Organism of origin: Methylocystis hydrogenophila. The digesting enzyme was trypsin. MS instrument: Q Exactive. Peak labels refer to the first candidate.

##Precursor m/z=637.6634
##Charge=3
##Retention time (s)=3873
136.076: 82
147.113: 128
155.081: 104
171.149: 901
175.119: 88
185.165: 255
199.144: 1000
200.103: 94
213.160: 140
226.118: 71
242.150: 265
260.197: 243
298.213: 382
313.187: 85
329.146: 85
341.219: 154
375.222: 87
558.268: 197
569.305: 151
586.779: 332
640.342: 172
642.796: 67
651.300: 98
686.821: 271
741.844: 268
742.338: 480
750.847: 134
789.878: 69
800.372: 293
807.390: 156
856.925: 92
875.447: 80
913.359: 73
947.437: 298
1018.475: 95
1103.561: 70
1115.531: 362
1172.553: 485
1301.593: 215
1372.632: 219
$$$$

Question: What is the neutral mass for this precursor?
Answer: In daltons, 1909.968, from (m/z − 1.00728) × 3.

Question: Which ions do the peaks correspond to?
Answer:
147.113 → y1
260.197 → y2
375.222 → y3
569.305 → y5
640.342 → y6
800.372 → y7
947.437 → y8
1018.475 → y9
1115.531 → y10
558.268 → y10 2+
1172.553 → y11
586.779 → y11 2+
1301.593 → y12
651.300 → y12 2+
1372.632 → y13
686.821 → y13 2+
750.847 → y14 2+
807.390 → y15 2+
856.925 → y16 2+
199.144 → b2
298.213 → b3
741.844 → y14-H2O 2+
742.338 → y14-NH3 2+
171.149 → a2
155.081 → GP internal
185.165 → VL-CO internal
200.103 → QA internal
213.160 → VL internal
226.118 → GPA internal
242.150 → LQ internal
313.187 → LQA internal
329.146 → QAE internal
341.219 → VLQ internal

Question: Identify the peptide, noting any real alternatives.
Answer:
* VVVLQAEGPAFC(+57.02)AGHDLK - 99%

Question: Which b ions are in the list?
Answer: b2 and b3.

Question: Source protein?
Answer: Enoyl-CoA hydratase domain-containing protein 3, mitochondrial (EHO51_09935, A0A3G8M616, Methylocystis rosea), residues 56 to 73 (not unique: other genes encoding it, 1).

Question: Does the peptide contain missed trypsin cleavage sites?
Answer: None.

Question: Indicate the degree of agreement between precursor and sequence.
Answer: Calc. m/z 637.6646, error -1.9 ppm.